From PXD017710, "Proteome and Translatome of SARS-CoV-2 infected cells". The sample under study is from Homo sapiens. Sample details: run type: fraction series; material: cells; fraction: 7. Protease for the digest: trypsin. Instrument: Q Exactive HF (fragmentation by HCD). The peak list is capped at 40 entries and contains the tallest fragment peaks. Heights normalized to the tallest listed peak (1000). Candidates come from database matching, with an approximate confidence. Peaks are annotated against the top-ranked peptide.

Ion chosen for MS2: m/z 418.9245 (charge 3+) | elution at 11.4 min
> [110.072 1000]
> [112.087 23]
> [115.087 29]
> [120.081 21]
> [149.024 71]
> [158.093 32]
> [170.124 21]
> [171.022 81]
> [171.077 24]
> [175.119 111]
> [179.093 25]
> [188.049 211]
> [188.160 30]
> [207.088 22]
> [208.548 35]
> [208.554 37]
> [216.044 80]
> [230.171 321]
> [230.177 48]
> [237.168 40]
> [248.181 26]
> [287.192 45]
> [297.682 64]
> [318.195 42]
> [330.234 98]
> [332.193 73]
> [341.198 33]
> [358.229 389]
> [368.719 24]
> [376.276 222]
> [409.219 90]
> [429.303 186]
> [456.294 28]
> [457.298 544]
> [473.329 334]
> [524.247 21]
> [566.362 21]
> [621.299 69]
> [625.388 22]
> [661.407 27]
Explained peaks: {"y1": 376.276, "y2": 473.329, "y2 2+": 237.168, "y4": 661.407, "b1": 287.192, "b2": 358.229, "b3": 457.298, "b4 2+": 297.682, "b5 2+": 341.198, "b5-H2O 2+": 332.193, "a2": 330.234, "a3": 429.303, "imm H": 110.072, "cleaved tag": 230.171}
Best candidate: [+229.1629]-GAVHSTPK[+229.1629], very high, 99%
Precursor error: +1.5 ppm; Source protein: Cadherin EGF LAG seven-pass G-type receptor 1 (CELSR1, Q9NYQ6); Position in protein: 2844-2851; Order not fixed by the main ion series: none